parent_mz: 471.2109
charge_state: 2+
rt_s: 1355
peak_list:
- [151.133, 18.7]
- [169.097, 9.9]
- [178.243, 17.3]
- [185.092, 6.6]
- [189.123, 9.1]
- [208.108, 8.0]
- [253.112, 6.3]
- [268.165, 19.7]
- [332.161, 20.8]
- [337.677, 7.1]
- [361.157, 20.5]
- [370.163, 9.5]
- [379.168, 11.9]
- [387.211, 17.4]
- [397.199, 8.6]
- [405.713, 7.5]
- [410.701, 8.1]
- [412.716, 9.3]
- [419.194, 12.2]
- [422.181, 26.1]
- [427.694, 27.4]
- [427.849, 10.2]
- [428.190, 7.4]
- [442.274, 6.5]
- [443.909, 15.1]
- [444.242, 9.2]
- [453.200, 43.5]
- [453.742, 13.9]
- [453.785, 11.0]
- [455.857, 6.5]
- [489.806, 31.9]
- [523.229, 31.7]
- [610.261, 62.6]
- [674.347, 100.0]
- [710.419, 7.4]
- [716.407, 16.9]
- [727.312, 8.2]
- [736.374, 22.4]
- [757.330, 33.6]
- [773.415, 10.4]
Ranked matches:
1. SPFSTGRSC | confident, 99%
Error: -0.0 ppm
Backbone bonds with an ion: 6 of 8
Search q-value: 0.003
Measured neutral mass: 940.407 Da
Residues the ladder does not order: G6-S8
Interpreted peaks: {"b2": 185.092, "y5-H2O++": 253.112, "b3": 332.161, "y7-H2O++": 370.163, "y7++": 379.168, "b8++": 410.701, "b4": 419.194, "y4": 422.181, "y8++": 427.694, "y5": 523.229, "y6": 610.261, "y7": 757.330}

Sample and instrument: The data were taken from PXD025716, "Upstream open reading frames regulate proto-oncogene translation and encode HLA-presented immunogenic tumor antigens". The sample comes from Homo sapiens. HLA class I immunoaffinity purification with pan-HLA antibody W6/32 from CD34-enriched progenitor cells; peptides separated on 25 cm PepMap nano-LC column, 90 min gradient, Orbitrap Fusion Lumos, data-dependent top-speed CID, m/z 400–650. Recorded for this sample: material: CD34-enriched hematopoietic progenitor cells from mobilized blood; clinical group: benign (no hematological malignancy); extract: HLA class I peptides (W6/32 immunoaffinity); method: nano-LC-MS/MS, Orbitrap Fusion Lumos, CID, positive. Protease digestion: not performed. Precursor fragmentation: CID.